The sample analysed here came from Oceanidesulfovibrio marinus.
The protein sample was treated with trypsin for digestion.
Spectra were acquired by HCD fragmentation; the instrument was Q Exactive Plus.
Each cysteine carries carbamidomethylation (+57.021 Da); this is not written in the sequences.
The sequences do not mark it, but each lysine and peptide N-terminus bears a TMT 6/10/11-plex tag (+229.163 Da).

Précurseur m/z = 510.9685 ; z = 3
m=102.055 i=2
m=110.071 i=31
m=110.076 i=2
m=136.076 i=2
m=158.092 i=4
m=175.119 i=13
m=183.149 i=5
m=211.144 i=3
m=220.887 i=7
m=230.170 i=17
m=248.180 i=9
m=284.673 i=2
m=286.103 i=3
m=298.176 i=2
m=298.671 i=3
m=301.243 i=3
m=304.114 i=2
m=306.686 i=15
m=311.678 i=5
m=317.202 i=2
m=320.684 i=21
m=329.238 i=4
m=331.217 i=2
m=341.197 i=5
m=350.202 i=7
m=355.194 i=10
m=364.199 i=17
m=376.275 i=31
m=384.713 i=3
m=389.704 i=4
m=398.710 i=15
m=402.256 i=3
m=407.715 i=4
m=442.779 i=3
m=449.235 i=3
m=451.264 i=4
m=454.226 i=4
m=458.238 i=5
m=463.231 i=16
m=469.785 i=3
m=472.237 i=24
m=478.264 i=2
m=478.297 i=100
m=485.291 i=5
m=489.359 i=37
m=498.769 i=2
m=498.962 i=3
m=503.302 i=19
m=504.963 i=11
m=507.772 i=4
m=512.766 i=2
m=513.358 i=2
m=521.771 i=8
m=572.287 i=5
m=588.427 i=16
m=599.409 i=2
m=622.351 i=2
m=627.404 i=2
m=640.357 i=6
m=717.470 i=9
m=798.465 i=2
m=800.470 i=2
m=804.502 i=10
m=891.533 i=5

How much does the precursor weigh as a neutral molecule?
1529.884 Da; that is (m/z − 1.00728) times 3.

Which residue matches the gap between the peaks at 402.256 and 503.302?
The gap equals 101.046 and corresponds to threonine (T), which has a residue mass of 101.048.

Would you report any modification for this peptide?
No, none to report.

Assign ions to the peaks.
376.275: y1 +K
489.359: y2 +L
588.427: y3 +V
717.470: y4 +E
804.502: y5 +S
891.533: y6 +S
331.217: b1 +T
402.256: b2 +A
503.302: b3 +T
640.357: b4 +H
320.684: b4++
364.199: b5++ +S
407.715: b6++ +S
472.237: b7++ +E
521.771: b8++ +V
485.291: b3-H2O
622.351: b4-H2O
311.678: b4-H2O++
355.194: b5-H2O++
398.710: b6-H2O++
463.231: b7-H2O++
512.766: b8-H2O++
504.963: prec-H2O+++
286.103: internal SSE-H2O
304.114: internal SSE
102.055: imm. E
110.071: imm. H
230.170: cleaved tag

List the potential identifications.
{"TATHSSEVLK": "99%"}

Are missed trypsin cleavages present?
No site was missed.

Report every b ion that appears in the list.
b1, b2, b3, b4, b5, b6, b7 and b8.

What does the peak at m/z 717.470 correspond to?
It is y4 at m/z 717.470: the last 4 residues (EVLK), charge 1+.

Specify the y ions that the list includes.
y1, y2, y3, y4, y5 and y6.